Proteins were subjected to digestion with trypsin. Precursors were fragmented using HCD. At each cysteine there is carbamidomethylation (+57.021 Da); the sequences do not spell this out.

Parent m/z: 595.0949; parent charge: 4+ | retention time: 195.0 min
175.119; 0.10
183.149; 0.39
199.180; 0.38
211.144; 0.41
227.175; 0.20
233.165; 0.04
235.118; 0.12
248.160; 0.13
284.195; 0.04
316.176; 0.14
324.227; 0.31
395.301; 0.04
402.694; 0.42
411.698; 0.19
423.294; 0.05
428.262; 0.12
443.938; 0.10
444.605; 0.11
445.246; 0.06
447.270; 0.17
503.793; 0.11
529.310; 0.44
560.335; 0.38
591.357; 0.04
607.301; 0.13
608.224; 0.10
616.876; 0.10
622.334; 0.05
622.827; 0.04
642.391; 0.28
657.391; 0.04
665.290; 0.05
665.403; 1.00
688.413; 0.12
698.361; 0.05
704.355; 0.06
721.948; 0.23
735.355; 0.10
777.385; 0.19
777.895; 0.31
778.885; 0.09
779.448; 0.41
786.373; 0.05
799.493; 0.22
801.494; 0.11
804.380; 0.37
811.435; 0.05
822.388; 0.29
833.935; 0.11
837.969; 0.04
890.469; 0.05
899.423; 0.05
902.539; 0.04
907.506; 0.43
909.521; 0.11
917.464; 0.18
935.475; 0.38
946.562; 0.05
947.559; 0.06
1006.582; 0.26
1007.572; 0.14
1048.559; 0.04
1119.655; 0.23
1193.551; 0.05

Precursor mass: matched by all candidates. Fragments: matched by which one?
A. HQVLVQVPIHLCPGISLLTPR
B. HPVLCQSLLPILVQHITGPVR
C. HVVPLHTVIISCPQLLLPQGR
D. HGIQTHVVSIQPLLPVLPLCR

The answer is HPVLCQSLLPILVQHITGPVR, option B. Ion types: b and y; matched: 2 for A, 22 for B, 1 for C and 1 for D.

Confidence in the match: 0.99
Interpreted peaks:
- y1+, 175.119
- y4+, 428.262
- y5+, 529.310
- y6+, 642.391
- y7+, 779.448
- y8+, 907.506
- y9+, 1006.582
- y9++, 503.793
- y10+, 1119.655
- y10++, 560.335
- y11++, 616.876
- y12++, 665.403
- y12+++, 443.938
- y13++, 721.948
- b2+, 235.118
- b4+, 447.270
- b5+, 607.301
- b6+, 735.355
- b7+, 822.388
- b7++, 411.698
- b8+, 935.475
- b9+, 1048.559
- y8-NH3+, 890.469
- y8-H2O++, 445.246
- b3-H2O+, 316.176
- b7-H2O+, 804.380
- b7-H2O++, 402.694
- b8-H2O+, 917.464
- int(LP-CO), 183.149
- int(LL-CO), 199.180
- int(LP), 211.144
- int(LL), 227.175
- int(LLP), 324.227
- int(PILV), 423.294
- int(PILVQH), 688.413